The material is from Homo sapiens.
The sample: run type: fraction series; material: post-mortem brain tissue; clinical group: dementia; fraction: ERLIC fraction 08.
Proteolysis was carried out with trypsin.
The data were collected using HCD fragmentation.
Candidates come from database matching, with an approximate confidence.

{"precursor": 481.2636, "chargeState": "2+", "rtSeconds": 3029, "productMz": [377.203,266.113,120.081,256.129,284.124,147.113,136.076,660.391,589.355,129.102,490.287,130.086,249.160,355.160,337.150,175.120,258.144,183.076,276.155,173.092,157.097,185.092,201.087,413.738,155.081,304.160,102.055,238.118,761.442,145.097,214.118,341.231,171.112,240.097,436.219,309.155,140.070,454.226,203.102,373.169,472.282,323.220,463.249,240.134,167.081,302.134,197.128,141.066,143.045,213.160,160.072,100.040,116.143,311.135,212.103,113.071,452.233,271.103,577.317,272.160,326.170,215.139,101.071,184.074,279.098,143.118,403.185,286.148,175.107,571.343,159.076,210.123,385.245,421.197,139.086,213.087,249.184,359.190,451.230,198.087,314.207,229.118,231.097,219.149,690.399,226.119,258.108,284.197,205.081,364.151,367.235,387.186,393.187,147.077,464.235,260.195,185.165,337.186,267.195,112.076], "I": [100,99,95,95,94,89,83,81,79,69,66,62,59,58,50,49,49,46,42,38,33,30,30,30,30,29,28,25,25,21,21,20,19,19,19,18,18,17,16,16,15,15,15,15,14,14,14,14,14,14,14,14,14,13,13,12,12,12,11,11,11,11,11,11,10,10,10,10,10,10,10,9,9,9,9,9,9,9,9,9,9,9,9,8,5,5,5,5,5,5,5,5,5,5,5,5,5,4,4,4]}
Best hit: (+42.01)-GTTAVLTEK - 99%
Modifications: acetylation on the N-terminus
Error: -0.1 ppm
Explained intensity: 44%
Observed mass: 960.513 Da
Order taken from the database: none
Matched peaks: y1 147.11, y2 276.16, y3 377.20, y4 490.29, y5 589.36, y6 660.39, y7 761.44, b1 100.04, b2 201.09, b3 302.13, b4 373.17, y1-H2O 129.10, y1-NH3 130.09, y2-H2O 258.14, y3-H2O 359.19, y5-H2O 571.34, b2-H2O 183.08, b3-H2O 284.12, b4-H2O 355.16, b5-H2O 454.23, a2 173.09, TAV internal 272.16, AVL internal 284.20, VLT internal 314.21, TAVL internal 385.25, imm. E 102.06